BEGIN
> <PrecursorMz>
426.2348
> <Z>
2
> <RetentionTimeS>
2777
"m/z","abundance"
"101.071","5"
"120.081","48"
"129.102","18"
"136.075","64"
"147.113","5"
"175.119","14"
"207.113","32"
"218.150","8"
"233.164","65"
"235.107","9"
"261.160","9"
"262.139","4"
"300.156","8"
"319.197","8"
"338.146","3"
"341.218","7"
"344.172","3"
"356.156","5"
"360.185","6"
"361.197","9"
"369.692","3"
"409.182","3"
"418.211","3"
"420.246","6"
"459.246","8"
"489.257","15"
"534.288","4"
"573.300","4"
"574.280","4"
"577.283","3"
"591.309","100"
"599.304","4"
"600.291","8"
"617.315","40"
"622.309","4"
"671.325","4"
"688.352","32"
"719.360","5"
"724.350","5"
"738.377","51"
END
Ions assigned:
147.113 y1+ +K
218.150 y2+ +A
319.197 y3+ +T
420.246 y4+ +T
534.288 y5+ +N
591.309 y6+ +G
738.377 y7+ +F
369.692 y7++
261.160 b2+ +LF
129.102 y1-H2O+
573.300 y6-H2O+
574.280 y6-NH3+
233.164 a2+
120.081 imm. F
ID: LFGNTTAK
Posterior probability: 0.99
Modified residues: none
Calculated monoisotopic mass: 850.4549 Da
Mass error: +0.2 ppm
Share of listed intensity explained: 52%
Bonds covered: 7 of 7

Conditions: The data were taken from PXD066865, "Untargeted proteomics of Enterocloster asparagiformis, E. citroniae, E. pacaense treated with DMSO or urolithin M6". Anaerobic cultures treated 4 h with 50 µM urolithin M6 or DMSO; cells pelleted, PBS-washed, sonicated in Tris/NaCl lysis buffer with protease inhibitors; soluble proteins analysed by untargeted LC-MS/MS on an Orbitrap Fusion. Proteolysis was carried out with trypsin. Mass spectrometer: Orbitrap Fusion.